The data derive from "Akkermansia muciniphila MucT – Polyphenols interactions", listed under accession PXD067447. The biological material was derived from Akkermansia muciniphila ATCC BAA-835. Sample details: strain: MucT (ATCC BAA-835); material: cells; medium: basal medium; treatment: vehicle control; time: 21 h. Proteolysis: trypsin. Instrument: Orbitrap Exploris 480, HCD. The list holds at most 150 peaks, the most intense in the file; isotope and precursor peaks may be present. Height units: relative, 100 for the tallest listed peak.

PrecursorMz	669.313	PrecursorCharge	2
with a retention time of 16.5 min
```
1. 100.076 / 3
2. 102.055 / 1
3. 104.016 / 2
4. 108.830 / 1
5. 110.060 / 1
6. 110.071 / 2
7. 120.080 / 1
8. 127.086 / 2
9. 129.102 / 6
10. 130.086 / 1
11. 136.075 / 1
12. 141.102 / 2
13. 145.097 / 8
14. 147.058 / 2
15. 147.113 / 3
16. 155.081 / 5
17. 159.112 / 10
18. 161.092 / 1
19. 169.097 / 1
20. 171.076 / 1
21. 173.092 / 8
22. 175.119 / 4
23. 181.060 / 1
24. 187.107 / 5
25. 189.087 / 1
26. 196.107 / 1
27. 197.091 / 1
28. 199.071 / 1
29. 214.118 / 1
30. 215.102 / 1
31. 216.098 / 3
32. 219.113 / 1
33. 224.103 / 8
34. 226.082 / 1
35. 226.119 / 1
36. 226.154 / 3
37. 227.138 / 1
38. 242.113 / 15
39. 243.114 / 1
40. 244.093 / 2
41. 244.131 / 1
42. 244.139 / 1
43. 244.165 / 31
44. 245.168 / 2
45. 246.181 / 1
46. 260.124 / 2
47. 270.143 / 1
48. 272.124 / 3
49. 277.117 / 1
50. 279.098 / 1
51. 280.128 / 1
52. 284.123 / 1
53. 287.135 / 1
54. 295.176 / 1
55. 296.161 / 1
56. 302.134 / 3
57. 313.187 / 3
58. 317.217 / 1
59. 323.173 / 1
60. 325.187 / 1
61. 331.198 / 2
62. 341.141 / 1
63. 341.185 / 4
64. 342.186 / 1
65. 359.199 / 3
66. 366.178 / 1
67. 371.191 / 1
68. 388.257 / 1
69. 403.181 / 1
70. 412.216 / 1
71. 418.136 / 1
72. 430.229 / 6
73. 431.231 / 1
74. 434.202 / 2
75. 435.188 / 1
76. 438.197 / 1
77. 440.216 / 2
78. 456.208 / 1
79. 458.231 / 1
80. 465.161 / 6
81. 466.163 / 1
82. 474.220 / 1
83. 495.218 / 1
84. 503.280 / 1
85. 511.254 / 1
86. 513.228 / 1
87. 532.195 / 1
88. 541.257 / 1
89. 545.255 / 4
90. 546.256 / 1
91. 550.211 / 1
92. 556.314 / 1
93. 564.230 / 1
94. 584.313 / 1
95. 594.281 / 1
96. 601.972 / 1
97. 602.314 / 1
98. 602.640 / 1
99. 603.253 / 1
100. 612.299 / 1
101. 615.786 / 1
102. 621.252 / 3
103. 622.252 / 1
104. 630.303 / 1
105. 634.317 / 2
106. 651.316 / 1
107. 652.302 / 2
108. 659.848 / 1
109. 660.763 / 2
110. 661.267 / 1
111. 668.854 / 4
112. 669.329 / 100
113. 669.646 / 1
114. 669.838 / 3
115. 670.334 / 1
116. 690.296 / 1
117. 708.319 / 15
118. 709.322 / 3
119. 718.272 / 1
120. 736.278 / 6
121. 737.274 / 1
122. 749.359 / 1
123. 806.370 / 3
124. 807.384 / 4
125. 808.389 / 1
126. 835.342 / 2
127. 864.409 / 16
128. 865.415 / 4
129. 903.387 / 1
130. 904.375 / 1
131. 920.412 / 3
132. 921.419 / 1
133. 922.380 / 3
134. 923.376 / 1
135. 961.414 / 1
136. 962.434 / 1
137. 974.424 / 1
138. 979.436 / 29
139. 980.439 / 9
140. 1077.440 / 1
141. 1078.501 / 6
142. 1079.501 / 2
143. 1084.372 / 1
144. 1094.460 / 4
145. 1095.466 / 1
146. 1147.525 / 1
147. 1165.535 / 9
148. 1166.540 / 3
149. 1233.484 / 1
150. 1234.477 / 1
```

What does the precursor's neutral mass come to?
It comes to 1336.611 Da, via (m/z − 1.00728) × 2.

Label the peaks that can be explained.
y1 = 147.11 | y2 = 244.17 | y4 = 430.23 | y5 = 545.26 | y6 = 708.32 | y7 = 807.38 | y8 = 864.41 | y10 = 1078.50 | y11 = 1165.54 | b2 = 173.09 | b3 = 260.12 | b5 = 474.22 | b7 = 630.30 | b10 = 979.44 | b11 = 1094.46 | y1-H2O = 129.10 | y1-NH3 = 130.09 | y2-H2O = 226.15 | y2-NH3 = 227.14 | y4-H2O = 412.22 | y11-H2O = 1147.53 | b2-H2O = 155.08 | b3-H2O = 242.11 | b4-H2O = 341.19 | b5-H2O = 456.21 | b6-H2O = 513.23 | b7-H2O = 612.30 | a2 = 145.10 | a7 = 602.31 | int. SV-CO = 159.11 | int. TS-CO = 161.09 | int. SV-H2O = 169.10 | int. TS-H2O = 171.08 | int. SV = 187.11 | int. TS = 189.09 | int. VD = 215.10 | int. VDG = 272.12 | int. YD = 279.10 | int. ADP = 284.12 | int. SVD = 302.13 | int. VDGV = 371.19 | int. TSVD = 403.18 | int. DGVY = 435.19 | int. YDAD = 465.16 | immonium Y = 136.08 | b3-H2O iso1 = 243.11 | y2 iso1 = 245.17 | b4-H2O iso1 = 342.19 | y4 iso1 = 431.23 | int. YDAD iso1 = 466.16 | y5 iso1 = 546.26 | y6 iso1 = 709.32 | y7 iso1 = 808.39 | y8 iso1 = 865.42 | b10 iso1 = 980.44 | y10 iso1 = 1079.50 | b11 iso1 = 1095.47 | y11 iso1 = 1166.54

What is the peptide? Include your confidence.
ATSVDGVYDADPK, 0.99

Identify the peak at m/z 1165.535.
That peak, m/z 1165.535, is y11: the last 11 residues (SVDGVYDADPK), charge 1+.

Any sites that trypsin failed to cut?
The peptide contains none.

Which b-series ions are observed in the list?
b2, b3, b5, b7, b10 and b11.